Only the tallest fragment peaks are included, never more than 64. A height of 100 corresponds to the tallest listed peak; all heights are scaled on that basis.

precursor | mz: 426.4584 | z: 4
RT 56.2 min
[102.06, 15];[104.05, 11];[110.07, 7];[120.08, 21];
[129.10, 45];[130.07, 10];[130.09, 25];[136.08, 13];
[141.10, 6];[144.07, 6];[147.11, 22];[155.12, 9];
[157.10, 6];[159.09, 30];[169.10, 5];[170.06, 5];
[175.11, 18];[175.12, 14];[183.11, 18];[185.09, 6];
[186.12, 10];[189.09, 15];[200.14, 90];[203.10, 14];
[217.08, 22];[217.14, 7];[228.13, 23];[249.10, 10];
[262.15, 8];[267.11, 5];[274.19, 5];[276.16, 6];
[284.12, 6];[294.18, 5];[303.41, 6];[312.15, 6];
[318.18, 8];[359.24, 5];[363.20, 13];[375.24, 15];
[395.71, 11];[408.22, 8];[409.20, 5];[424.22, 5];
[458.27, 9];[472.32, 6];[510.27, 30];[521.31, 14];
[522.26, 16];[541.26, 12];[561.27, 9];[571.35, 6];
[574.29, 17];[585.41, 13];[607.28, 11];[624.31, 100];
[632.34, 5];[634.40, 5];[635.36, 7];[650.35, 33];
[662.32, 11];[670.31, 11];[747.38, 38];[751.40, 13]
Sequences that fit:
* KPAEDEWGKTPDAMK	confident, 99%
Formula: C74H115N19O25S | Cleavages seen: 7 of 14 | Taxon: Homo sapiens
Peak labels: 102.06 = immonium E; 104.05 = immonium M; 129.10 = y1-H2O; 130.09 = y1-NH3; 147.11 = y1; 159.09 = immonium W; 395.71 = y7²⁺; 408.22 = b4-H2O; 424.22 = y8²⁺; 541.26 = b5; 561.27 = y5; 662.32 = y6; 670.31 = b6

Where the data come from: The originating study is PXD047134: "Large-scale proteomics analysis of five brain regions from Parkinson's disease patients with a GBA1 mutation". The biological source of the sample is Homo sapiens. Sample conditions: material: brain tissue; clinical group: idiopathic Parkinson's disease. The proteins were cleaved with trypsin. For these measurements the instrument was Q Exactive HF and fragmentation was done by HCD.